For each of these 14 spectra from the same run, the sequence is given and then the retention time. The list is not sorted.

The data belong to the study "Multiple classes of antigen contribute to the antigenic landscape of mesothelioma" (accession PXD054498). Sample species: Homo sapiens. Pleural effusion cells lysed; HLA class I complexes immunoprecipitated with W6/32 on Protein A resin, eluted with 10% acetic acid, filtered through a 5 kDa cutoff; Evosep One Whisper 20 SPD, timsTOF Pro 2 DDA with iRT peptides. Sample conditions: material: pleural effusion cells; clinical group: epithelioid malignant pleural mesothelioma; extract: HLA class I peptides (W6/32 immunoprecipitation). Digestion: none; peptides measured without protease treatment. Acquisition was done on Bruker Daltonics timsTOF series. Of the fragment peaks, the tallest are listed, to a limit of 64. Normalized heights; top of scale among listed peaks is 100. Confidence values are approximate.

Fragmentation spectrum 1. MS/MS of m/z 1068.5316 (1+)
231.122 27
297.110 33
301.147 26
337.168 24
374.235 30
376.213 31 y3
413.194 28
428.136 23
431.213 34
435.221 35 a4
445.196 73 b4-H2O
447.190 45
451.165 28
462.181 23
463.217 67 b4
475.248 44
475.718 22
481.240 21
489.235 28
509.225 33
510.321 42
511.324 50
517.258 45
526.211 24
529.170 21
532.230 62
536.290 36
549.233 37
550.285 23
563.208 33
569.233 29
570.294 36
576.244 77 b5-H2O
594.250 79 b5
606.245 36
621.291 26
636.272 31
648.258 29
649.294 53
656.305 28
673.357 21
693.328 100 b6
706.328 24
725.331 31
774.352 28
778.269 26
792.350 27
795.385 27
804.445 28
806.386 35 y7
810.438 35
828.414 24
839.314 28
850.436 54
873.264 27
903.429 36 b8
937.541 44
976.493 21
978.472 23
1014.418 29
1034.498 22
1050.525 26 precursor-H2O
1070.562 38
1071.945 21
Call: VYEAMVPLF, probability 0.99
tR = 54.4 min

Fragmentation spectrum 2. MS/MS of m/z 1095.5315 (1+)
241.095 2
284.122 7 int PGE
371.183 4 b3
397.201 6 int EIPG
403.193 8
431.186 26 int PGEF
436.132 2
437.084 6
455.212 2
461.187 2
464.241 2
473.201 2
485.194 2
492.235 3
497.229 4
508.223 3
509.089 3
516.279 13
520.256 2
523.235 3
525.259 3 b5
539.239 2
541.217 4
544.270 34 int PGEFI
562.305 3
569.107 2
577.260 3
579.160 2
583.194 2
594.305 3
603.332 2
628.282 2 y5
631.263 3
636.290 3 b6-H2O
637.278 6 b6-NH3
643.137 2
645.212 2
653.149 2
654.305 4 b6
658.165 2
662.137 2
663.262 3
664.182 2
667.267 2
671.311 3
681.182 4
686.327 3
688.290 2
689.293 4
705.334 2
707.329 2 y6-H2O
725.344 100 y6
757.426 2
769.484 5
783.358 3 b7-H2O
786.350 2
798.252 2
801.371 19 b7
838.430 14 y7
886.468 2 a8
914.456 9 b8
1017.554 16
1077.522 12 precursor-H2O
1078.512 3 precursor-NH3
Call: QEIPGEFIY, probability 0.99
tR = 42.1 min

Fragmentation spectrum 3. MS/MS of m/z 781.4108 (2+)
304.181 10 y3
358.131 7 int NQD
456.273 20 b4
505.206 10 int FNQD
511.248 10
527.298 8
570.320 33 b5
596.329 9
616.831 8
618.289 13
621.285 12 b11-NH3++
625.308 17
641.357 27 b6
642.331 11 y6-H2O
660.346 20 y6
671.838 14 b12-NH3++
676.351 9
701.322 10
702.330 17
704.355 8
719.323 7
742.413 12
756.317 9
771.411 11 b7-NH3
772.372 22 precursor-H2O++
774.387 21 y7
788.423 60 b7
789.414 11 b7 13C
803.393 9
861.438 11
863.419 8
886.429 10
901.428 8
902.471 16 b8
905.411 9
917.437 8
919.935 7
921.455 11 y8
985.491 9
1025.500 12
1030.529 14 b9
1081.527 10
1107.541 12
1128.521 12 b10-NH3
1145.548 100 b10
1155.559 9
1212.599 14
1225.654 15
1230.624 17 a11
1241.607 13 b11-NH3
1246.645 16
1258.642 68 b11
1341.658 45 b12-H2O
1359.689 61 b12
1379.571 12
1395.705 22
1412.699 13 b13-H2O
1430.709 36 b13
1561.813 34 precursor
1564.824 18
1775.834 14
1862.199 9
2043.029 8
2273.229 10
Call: IDKVNAFNQDITAL, probability 0.99
tR = 38.0 min

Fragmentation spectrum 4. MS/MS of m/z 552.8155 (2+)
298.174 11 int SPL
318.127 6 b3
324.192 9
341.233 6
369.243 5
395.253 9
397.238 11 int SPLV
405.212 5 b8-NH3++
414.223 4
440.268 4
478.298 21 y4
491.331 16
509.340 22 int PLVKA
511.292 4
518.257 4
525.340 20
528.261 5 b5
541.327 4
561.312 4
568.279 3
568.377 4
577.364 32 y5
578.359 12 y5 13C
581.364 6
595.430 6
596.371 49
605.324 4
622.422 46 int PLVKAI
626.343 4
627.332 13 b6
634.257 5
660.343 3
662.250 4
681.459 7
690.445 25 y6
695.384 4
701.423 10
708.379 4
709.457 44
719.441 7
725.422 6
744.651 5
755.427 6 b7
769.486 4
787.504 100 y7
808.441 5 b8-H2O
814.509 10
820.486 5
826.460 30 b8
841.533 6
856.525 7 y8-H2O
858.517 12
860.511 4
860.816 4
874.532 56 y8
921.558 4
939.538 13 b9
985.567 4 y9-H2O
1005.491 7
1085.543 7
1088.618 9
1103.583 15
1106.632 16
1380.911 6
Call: TESPLVKAIF, probability 0.99
tR = 42.8 min

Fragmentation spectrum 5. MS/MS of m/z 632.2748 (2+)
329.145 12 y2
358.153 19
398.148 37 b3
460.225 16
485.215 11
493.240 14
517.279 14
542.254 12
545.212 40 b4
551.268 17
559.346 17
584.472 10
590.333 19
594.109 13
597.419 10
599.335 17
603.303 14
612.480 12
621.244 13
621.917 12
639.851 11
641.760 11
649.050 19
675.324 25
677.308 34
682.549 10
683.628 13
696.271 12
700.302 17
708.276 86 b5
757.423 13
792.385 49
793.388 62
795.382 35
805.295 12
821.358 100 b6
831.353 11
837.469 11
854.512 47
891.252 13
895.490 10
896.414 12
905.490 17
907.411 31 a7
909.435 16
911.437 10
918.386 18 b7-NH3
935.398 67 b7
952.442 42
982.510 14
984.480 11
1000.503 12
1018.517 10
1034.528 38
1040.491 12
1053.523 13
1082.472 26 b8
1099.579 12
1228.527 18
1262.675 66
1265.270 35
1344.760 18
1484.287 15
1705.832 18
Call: MEHFYLNFY, probability 0.99
tR = 46.8 min

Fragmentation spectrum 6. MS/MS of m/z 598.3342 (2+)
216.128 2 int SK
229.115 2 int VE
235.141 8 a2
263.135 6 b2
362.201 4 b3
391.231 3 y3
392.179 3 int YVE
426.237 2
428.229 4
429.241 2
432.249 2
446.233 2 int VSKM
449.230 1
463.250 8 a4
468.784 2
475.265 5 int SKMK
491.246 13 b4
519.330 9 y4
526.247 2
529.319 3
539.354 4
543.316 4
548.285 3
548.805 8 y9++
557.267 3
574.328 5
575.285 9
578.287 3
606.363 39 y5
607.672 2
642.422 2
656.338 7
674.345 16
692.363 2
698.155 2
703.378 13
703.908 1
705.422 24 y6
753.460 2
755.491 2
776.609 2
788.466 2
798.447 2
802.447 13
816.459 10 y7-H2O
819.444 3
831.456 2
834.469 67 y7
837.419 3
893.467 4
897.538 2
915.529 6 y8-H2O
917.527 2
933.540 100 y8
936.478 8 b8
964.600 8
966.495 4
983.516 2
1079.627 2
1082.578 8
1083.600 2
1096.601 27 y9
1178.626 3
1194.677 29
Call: VYVEVSKMKI, probability 0.99
tR = 25.8 min

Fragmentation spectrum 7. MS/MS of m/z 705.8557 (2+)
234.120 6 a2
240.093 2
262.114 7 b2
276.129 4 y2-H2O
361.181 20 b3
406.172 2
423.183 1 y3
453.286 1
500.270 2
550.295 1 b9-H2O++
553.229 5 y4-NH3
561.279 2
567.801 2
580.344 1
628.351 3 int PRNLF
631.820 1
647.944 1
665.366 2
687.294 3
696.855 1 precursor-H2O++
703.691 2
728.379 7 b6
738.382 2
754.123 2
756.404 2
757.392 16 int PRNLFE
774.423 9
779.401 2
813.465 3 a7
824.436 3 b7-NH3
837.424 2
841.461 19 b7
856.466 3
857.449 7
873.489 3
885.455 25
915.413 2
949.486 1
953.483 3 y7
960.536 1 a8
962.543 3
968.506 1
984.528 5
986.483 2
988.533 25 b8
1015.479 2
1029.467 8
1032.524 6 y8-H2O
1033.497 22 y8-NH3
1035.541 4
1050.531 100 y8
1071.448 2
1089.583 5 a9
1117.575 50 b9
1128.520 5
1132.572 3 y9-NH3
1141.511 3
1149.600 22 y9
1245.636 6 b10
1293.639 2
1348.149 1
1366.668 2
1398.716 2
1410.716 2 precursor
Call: NFVPRNLFEQF, probability 0.99
tR = 51.2 min

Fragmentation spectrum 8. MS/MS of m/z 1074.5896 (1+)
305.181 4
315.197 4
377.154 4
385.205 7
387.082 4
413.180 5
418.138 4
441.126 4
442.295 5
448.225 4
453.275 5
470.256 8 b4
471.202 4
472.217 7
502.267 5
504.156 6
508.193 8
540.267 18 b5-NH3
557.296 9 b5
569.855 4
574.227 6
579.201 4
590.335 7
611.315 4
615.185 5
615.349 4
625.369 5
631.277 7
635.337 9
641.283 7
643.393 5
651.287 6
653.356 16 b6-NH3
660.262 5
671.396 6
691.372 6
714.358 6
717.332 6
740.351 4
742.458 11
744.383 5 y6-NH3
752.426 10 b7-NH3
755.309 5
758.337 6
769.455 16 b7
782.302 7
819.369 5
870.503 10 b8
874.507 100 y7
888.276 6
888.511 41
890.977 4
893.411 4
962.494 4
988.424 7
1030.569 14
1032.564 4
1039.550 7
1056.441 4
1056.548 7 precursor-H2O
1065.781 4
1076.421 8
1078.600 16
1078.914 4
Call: AEIRSLVTW, probability 0.99
tR = 38.4 min

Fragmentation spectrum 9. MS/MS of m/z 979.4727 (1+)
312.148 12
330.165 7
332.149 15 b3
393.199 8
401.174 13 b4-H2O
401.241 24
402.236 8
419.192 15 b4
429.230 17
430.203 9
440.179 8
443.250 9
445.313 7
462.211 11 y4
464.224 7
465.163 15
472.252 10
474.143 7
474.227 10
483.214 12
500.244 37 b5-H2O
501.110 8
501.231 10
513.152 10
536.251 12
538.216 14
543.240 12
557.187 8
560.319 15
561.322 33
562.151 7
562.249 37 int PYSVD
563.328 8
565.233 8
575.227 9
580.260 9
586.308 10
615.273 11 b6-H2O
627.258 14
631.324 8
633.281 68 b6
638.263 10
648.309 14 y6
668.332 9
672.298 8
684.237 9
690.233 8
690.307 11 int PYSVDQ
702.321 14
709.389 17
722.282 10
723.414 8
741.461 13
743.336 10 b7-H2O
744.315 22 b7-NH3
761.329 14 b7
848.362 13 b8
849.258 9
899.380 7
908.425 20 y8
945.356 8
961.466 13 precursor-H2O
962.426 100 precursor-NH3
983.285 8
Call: APYSVDQSL, probability 0.99
tR = 23.6 min

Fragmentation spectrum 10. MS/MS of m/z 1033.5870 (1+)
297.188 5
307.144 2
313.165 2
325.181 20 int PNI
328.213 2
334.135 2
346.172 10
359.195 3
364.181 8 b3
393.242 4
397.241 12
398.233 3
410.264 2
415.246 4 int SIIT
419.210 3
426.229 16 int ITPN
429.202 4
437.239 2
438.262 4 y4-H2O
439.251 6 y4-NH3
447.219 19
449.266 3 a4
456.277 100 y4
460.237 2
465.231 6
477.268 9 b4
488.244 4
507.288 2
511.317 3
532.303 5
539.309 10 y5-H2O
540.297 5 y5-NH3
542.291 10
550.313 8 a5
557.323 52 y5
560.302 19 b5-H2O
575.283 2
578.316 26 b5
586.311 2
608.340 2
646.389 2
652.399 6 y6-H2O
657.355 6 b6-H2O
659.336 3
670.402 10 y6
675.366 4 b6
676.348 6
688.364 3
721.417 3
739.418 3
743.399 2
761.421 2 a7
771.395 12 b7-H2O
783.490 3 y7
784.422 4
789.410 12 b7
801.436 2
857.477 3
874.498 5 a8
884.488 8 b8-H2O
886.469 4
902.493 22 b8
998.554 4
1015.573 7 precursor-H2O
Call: YSIITPNIL, probability 0.99
tR = 53.3 min

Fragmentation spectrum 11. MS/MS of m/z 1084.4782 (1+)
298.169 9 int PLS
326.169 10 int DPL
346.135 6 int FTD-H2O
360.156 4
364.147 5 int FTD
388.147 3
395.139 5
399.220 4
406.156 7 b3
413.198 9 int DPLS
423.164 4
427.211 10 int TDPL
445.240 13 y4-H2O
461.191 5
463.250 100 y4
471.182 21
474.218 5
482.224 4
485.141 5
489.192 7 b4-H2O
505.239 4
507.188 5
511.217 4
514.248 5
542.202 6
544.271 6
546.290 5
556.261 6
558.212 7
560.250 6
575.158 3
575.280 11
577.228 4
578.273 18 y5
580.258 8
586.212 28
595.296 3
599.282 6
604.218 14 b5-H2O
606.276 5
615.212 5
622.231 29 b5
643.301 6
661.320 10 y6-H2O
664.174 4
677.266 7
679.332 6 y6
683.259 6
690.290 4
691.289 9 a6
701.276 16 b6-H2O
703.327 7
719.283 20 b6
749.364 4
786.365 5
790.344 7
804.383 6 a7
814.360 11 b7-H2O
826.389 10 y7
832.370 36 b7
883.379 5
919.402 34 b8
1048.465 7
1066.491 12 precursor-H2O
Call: EEFTDPLSF, probability 0.99
tR = 50.2 min

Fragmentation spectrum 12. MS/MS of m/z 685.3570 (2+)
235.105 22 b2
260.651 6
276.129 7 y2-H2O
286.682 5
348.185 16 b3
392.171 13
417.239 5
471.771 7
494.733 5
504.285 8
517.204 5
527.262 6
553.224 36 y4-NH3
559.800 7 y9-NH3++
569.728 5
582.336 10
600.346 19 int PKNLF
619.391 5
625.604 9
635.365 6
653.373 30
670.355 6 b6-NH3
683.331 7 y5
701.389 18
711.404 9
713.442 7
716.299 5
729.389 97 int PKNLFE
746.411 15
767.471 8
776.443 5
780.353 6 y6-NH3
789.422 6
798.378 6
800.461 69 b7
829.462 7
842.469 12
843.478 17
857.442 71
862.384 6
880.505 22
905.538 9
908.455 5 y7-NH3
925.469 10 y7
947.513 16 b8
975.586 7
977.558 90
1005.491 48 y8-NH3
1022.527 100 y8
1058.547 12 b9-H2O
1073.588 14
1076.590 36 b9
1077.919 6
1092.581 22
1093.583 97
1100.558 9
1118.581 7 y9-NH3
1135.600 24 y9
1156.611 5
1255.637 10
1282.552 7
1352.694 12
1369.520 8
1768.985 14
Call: SFLPKNLFEQF, probability 0.99
Apparently also in the isolation window: IYDPNLAFLRF, 2+, precursor 684.87. Ions: b3 (392.171); y4 (582.336); y5 (653.373); y7 (880.505); y8 (977.558); y9 (1092.581); y10 (1255.637)
tR = 53.9 min

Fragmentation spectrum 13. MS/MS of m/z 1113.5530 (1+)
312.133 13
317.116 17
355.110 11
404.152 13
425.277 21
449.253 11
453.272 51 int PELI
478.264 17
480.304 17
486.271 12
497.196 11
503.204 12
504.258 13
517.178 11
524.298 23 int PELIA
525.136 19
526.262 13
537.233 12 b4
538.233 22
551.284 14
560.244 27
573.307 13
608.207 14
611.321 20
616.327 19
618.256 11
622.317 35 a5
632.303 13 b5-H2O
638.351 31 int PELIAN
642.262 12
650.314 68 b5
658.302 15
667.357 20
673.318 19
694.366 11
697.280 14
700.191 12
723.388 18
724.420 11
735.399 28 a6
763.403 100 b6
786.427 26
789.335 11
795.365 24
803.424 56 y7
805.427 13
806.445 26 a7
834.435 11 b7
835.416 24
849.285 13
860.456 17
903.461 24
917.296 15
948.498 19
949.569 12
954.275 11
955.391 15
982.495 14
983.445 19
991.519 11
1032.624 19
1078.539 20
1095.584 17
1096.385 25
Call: YFPELIANF, probability 0.99
tR = 54.6 min

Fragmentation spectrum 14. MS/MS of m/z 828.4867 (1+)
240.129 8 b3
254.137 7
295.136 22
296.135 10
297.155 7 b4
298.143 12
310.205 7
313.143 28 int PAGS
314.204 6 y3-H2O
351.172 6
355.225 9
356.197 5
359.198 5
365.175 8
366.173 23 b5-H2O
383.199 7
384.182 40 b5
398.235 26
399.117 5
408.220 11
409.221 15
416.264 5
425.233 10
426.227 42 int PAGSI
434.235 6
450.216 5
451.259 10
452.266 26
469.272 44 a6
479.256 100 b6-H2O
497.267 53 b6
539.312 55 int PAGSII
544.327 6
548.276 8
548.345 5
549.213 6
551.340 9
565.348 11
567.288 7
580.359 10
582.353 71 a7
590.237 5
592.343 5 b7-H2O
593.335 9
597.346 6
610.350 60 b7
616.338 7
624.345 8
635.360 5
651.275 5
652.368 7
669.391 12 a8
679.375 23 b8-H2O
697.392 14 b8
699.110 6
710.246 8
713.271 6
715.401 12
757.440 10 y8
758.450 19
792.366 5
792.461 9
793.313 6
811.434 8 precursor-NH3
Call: APAGSIISL, probability 0.90
tR = 40.1 min